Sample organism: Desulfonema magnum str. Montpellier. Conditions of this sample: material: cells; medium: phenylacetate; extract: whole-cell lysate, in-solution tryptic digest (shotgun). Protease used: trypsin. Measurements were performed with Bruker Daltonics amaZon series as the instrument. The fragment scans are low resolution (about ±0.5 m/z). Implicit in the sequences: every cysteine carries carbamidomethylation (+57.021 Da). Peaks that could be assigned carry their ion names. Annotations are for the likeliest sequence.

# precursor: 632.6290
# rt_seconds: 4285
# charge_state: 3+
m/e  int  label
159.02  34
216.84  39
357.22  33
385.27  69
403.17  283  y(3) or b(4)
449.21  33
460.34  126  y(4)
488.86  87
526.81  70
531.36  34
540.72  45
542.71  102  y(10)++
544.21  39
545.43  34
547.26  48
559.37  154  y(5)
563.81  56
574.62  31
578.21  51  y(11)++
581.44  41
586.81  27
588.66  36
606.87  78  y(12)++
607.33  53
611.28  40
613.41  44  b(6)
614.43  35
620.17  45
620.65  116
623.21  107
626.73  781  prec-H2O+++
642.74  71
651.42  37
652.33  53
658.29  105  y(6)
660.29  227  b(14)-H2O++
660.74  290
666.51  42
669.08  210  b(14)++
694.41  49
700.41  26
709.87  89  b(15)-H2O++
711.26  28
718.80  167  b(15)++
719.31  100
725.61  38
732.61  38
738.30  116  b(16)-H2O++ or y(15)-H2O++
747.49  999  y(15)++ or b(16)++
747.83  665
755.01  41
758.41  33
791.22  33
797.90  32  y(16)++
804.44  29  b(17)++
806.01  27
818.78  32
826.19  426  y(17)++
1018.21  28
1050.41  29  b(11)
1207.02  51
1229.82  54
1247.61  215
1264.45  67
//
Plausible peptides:
#1 DEGTPLAGAHTGMVVGNNR | 0.99
Modifications: none; Molecular formula: C77H126N26O28S; Calculated monoisotopic mass: 1894.8956 Da; Precursor mass error: -16.0 ppm; Explained intensity: 56%; Bonds covered: 11 of 18; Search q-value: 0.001; Protein's organism: Desulfonema magnum; Neutral mass: 1894.865 Da; Order not shown by the fragments: D1-E2, T4-L6, H10-T11, G12-M13, G16-N17, N18-R19